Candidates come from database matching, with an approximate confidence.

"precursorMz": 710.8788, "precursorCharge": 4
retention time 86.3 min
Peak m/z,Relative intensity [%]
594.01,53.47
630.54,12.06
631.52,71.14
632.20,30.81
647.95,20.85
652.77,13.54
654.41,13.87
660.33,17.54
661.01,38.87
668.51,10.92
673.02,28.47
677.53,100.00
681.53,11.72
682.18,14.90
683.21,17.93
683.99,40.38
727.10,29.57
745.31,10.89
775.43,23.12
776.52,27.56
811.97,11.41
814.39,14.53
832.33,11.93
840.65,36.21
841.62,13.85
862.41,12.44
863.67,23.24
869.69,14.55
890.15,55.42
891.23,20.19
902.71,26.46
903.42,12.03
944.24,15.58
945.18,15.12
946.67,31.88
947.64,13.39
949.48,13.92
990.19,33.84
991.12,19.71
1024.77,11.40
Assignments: {"775.43": "y8", "862.41": "y9", "949.48": "y10", "677.53": "b13²⁺", "727.10": "b14²⁺", "776.52": "b15²⁺", "840.65": "b16²⁺", "890.15": "b17²⁺", "946.67": "b18²⁺", "990.19": "b19²⁺", "660.33": "y7-H2O"}
Likeliest peptide: VLEDALAAIGREDVVQVLSSPAESSSVV
Estimated probability: 0.90
Other possibilities: none found
Modifications: none | Formula: C122H206N32O45 | Calculated mass: 2839.4815 Da | Protein match: Death domain-containing membrane protein NRADD (Nradd, Q8CJ26) | Order not shown by the fragments: V1-D13, P21-V28

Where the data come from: In terms of species, the sample is from Mus musculus. Recorded for this sample: material: pulmonary artery smooth muscle cells; treatment: hypoxia. Protein cleavage by trypsin. Instrument for these spectra: Orbitrap Fusion ETD. Fragment masses are of low resolution, good to about 0.5 m/z.